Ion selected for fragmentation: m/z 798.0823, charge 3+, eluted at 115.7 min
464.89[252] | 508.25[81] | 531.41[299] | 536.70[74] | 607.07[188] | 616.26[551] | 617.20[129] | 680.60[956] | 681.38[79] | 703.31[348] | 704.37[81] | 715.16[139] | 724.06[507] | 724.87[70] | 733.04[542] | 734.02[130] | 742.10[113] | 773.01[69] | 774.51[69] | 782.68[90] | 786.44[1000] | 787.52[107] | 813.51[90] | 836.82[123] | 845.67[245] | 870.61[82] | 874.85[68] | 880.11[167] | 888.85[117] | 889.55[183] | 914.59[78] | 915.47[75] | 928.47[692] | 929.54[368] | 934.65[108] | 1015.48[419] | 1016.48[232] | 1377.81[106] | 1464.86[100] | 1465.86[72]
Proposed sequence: [TMTpro]-LIPNATGTGTFSPGASPGSEAR, probable
PTMs: a TMTpro tag on the N-terminus; Chemical formula: C97[13C]7H167N27[15N]2O35; Calculated monoisotopic mass: 2391.2355 Da; Intensity explained: 71%; Backbone bonds with an ion: 8 of 21; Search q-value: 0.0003; Organism: Homo sapiens; Residues whose order the peaks leave open: L1-I2, P3-A5, G7-F11, P13-G14, P17-R22
Assignments: 464.89: y10^2, 508.25: y11^2, 531.41: b2, 616.26: y6, 617.20: y6 iso1, 680.60: b11-18^2, 703.31: y7, 704.37: y7 iso1, 724.06: b12-18^2, 733.04: b12^2, 774.51: y8, 813.51: b5, 845.67: b15^2, 880.11: b16-18^2, 888.85: b16^2, 914.59: b6, 928.47: y10, 929.54: y10 iso1, 1015.48: y11, 1016.48: y11 iso1, 1377.81: b11, 1464.86: b12, 1465.86: b12 iso1

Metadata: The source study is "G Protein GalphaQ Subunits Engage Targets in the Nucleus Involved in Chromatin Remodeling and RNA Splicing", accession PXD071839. Species sampled: Homo sapiens. Sample conditions: strain: HEK293A; material: cells; extract: streptavidin pulldown of biotinylated proteins; multiplexed conditions: Galphaq(Q209L)-TurboID, Galphaq(wild type)-TurboID, TurboID-CaaX control. Digestion: trypsin. Spectra were acquired by CID fragmentation; the instrument was Orbitrap Fusion. The fragment scans are low resolution (about ±0.5 m/z).